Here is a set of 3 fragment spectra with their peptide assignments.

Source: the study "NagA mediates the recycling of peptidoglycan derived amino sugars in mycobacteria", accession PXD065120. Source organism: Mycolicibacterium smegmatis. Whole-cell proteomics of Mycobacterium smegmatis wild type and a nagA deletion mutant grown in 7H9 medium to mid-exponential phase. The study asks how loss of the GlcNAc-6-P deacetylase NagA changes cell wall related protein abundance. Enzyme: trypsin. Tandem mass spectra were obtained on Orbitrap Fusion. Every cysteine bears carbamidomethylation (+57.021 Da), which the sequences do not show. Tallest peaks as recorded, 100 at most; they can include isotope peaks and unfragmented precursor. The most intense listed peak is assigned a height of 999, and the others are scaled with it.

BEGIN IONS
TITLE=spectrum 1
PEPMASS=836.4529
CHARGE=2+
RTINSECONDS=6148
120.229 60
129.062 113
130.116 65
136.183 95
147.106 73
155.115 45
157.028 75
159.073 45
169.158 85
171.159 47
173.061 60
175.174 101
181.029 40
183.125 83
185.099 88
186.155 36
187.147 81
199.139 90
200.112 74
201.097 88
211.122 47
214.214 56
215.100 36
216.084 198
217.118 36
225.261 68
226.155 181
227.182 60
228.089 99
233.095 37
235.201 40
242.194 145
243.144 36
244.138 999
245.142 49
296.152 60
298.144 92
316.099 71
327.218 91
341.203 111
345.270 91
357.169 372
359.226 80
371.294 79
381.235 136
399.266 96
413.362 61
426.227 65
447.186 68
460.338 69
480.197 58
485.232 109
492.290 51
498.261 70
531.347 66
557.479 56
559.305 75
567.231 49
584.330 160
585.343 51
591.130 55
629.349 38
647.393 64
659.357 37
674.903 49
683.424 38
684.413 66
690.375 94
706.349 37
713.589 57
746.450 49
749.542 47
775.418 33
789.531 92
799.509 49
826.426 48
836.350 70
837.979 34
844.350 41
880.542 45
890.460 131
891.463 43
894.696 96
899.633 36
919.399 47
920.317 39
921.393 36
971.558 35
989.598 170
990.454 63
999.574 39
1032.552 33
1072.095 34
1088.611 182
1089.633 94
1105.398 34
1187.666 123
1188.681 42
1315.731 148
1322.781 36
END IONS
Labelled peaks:
| m/z | ion |
|---|---|
| 559.305 | y5 |
| 890.460 | y8 +TVM |
| 1088.611 | y10 +VV |
| 1187.666 | y11 +V |
| 1315.731 | y12 +Q |
| 357.169 | b3 +NEI |
| 485.232 | b4 +Q |
| 226.155 | y2-H2O |
| 585.343 | y11-H2O 2+ |
| 891.463 | y8 isotope |
| 1188.681 | y11 isotope |
Top hit: NEIQVVVTVMSLDPK, fairly high, 90%

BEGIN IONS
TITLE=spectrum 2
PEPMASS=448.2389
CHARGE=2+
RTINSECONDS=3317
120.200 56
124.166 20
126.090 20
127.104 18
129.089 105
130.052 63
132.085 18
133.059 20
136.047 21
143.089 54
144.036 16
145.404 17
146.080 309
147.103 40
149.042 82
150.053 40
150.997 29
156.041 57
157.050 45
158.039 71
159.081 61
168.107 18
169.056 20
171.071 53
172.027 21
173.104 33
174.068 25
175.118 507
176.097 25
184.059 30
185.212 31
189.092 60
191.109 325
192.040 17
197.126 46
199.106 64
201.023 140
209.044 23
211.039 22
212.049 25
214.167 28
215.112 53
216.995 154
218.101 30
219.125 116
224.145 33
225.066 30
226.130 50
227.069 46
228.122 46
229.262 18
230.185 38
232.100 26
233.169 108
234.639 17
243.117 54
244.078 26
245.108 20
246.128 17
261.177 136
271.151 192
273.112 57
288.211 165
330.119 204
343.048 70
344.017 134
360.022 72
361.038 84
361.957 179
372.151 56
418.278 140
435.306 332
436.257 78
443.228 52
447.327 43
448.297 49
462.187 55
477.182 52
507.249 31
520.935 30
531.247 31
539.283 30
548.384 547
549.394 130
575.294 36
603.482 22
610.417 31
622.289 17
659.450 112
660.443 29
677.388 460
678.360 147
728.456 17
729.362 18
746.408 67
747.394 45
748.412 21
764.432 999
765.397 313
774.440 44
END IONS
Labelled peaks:
| m/z | ion |
|---|---|
| 175.118 | y1 +R |
| 288.211 | y2 +L |
| 677.388 | y5 +ELF |
| 764.432 | y6 +S |
| 746.408 | y6-H2O |
| 747.394 | y6-NH3 |
| 330.119 | b3-H2O |
Top hit: MSELFLR, high, 99%

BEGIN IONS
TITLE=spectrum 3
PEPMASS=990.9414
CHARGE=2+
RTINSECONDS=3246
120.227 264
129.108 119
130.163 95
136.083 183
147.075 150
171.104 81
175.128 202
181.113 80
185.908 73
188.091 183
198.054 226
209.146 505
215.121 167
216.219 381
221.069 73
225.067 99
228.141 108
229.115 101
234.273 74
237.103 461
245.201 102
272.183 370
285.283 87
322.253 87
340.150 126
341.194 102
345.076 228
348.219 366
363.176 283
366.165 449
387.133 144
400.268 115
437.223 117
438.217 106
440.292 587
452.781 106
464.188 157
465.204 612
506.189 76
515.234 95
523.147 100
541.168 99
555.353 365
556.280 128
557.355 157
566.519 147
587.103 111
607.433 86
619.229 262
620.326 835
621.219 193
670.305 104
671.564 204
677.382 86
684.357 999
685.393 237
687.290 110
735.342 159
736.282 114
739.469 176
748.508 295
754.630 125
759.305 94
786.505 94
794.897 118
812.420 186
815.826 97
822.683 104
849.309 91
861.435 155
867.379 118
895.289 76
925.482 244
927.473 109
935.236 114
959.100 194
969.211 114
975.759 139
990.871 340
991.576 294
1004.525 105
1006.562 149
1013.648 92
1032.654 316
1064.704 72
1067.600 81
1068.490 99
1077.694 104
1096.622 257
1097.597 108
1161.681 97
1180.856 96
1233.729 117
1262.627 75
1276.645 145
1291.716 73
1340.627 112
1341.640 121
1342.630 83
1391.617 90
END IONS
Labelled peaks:
| m/z | ion |
|---|---|
| 272.183 | y2 +PR |
| 684.357 | y6 |
| 812.420 | y7 +Q |
| 925.482 | y8 +L |
| 1340.627 | y12 |
| 363.176 | b3 +NTF |
| 1276.645 | y12-CH4SO |
| 1341.640 | y12 isotope |
| 1342.630 | y12 2nd isotope |
Top hit: NTFYDDEGNLQPM[Oxidation]PAPR, fairly high, 90%